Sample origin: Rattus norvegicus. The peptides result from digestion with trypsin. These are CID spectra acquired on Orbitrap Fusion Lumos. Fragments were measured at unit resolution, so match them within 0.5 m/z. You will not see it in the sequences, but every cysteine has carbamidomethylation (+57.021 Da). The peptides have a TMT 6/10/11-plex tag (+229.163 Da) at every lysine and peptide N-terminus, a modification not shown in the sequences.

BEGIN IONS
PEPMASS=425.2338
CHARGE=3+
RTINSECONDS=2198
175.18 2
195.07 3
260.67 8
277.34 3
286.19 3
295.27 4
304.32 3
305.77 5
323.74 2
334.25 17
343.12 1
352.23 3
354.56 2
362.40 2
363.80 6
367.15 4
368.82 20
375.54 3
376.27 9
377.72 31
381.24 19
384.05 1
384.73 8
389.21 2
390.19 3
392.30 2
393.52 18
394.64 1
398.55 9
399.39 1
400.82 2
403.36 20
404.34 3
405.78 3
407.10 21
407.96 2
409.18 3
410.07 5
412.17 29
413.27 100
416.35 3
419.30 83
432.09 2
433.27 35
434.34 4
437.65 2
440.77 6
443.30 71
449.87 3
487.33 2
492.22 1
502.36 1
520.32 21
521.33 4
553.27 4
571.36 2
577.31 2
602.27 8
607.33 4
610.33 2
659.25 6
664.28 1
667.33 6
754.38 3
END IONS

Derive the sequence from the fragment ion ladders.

The precursor's neutral mass is 1272.680 Da, given m/z 425.2338 and charge 3+.

y series, C-terminal end first, starting from the mass of water plus a proton (19.018):
y1 376.27: +357.25 = K(+229.16)
y2 433.27: +57.00 = G
y3 520.32: +87.05 = S
y4 607.33: +87.01 = S
From the end of the y ladder to the whole peptide (MH+): 666.36 = a stretch that the mass alone does not identify

b series, reading in from the N-terminus, initial value a proton (1.007):
b1 367.15: +366.14 = H with the terminal +229.16
b? 553.27: +186.12 = possibly W, or A + D, or E + G, or S + V
b? 610.33: +57.06 = G
b? 667.33: +57.00 = G
b? 754.38: +87.05 = S
MH+ - H2O - last b ion: 501.30 = a stretch that the mass alone does not identify

Partial sequence: H[186.12]GGSSGK.

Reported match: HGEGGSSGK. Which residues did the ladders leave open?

GE accounts for the 186.12 gap (calc. 186.064).
The peptide's calculated mass is 1272.683 Da.

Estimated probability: 99%
Peak identities: 304.32 -> y(4)^2+, 305.77 -> b(4)^2+, 334.25 -> b(5)^2+, 367.15 -> b(1), 368.82 -> b(6)-H2O^2+, 376.27 -> y(1), 377.72 -> b(6)^2+, 412.17 -> b(7)-H2O^2+, 419.30 -> precursor-H2O^3+, 433.27 -> y(2), 434.34 -> y(2) isotope, 449.87 -> b(8)^2+, 520.32 -> y(3), 521.33 -> y(3) isotope, 553.27 -> b(3), 607.33 -> y(4), 610.33 -> b(4), 667.33 -> b(5), 754.38 -> b(6)